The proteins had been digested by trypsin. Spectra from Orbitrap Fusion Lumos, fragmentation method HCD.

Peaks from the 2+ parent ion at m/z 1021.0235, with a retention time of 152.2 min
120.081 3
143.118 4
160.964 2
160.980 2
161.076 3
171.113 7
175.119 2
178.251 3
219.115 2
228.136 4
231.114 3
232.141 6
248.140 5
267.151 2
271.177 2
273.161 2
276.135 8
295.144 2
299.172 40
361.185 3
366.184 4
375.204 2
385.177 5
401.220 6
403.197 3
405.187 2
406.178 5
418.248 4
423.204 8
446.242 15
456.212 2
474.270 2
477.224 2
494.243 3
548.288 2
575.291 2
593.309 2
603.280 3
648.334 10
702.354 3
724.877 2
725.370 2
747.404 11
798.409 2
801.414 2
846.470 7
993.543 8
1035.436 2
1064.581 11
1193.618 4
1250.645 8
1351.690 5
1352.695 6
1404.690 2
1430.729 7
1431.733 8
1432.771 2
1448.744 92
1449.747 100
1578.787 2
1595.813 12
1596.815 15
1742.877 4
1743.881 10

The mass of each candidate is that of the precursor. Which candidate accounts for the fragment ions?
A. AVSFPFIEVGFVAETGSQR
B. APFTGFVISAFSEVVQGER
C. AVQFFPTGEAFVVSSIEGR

Choose C, AVQFFPTGEAFVVSSIEGR. b and y ions that find a matching peak: 3 for A, 2 for B and 21 for C.

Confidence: confident
Ions assigned: y14 13C at 1449.75; y14 at 1448.74; b3 at 299.17; y15 13C at 1596.82; b4 at 446.24; y15 at 1595.81; y10 at 1064.58; y7 at 747.40; y6 at 648.33; y9 at 993.54; y12 at 1250.65; internal QF at 276.14; y14-NH3 at 1431.73; internal QFF at 423.20; b2 at 171.11; y14-H2O at 1430.73; y8 at 846.47; y13 13C at 1352.70; y2 at 232.14; internal QF-CO at 248.14; y13 at 1351.69; a4 at 418.25; a2 at 143.12; y16 at 1742.88; internal VQ at 228.14; y11 at 1193.62; internal PTGEAF at 603.28; y3 at 361.19; F immonium at 120.08; internal FPTG at 403.20; internal PTGEA at 456.21; internal AF at 219.12; y1 at 175.12; internal VQF at 375.20; b5 at 593.31; y14++ at 724.88; y15++ at 798.41; y4 at 474.27; internal FF at 295.14; a3 at 271.18; internal FF-CO at 267.15; y15-NH3 at 1578.79